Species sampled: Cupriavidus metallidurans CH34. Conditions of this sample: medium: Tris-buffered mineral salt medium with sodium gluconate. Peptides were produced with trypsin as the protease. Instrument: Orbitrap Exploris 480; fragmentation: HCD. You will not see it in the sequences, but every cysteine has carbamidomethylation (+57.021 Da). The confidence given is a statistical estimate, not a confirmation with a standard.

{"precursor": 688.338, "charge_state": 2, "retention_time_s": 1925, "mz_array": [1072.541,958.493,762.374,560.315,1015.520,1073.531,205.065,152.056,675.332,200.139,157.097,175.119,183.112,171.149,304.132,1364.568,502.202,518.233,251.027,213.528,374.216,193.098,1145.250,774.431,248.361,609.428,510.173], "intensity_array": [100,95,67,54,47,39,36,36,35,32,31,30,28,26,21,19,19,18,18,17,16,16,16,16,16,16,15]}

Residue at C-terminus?
R, arginine.

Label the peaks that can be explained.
[(157.097, "b2"), (175.119, "y1"), (205.065, "internal M[Oxidation]G"), (304.132, "b3"), (374.216, "y3"), (560.315, "y5"), (675.332, "y6"), (762.374, "y7"), (958.493, "y9"), (1015.520, "y10"), (1072.541, "y11")]

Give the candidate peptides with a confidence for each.
- GVM[Oxidation]GGPVSDSVAQR (confidence 99%)

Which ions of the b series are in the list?
b2 and b3.